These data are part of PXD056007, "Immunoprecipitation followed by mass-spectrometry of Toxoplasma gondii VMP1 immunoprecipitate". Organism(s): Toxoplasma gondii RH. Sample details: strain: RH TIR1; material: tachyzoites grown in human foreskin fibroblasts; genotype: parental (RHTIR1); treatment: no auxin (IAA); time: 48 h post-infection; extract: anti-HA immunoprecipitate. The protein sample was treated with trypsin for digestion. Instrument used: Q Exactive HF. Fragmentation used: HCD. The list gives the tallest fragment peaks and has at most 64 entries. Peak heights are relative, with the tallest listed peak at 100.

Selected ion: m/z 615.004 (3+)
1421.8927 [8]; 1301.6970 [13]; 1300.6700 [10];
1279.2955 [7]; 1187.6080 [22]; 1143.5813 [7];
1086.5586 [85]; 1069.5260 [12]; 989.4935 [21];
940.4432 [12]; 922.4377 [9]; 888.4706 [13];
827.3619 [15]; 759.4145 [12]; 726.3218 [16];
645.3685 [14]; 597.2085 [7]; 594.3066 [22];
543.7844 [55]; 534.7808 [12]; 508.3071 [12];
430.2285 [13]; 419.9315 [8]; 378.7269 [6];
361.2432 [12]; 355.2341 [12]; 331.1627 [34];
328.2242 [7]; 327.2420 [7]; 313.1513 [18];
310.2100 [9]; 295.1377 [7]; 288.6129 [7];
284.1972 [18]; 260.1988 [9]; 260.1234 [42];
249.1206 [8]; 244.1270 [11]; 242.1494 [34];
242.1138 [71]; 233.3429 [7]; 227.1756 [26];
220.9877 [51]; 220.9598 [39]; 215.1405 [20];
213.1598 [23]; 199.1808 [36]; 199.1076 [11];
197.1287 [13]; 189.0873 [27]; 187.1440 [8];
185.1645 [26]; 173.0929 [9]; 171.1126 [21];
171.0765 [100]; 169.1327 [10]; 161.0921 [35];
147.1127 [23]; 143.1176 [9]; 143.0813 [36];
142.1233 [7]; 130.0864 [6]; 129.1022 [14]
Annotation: {"147.1127": "y1 +K", "260.1988": "y2 +L", "361.2432": "y3 +T", "508.3071": "y4 +F", "645.3685": "y5 +H", "759.4145": "y6 +N", "888.4706": "y7 +E", "989.4935": "y8 +T", "1086.5586": "y9 +P", "543.7844": "y9^2", "1187.6080": "y10 +T", "594.3066": "y10^2", "1300.6700": "y11 +L", "189.0873": "b2 +ST", "260.1234": "b3 +A", "331.1627": "b4 +A", "430.2285": "b5 +V", "129.1022": "y1-H2O", "130.0864": "y1-NH3", "1069.5260": "y9-NH3", "534.7808": "y9-H2O^2", "171.0765": "b2-H2O", "242.1138": "b3-H2O", "313.1513": "b4-H2O", "161.0921": "a2", "143.0813": "internal AA", "143.1176": "internal AV-CO", "171.1126": "internal AV", "173.0929": "internal TA", "185.1645": "internal VI-CO", "187.1440": "internal LT-CO", "197.1287": "internal LT-H2O", "199.1076": "internal TP", "199.1808": "internal IL-CO", "213.1598": "internal VI", "215.1405": "internal LT", "227.1756": "internal IL", "242.1494": "internal AAV", "244.1270": "internal TAA", "284.1972": "internal AVI", "310.2100": "internal ILT-H2O", "328.2242": "internal ILT", "355.2341": "internal AAVI", "726.3218": "internal PTENHF"}
Putative IDs: {"STAAVILTPTENHFTLK": 0.99}
Calculated mass: 1841.9887 Da
Intensity explained: 82%
Cleavages seen: 15 of 16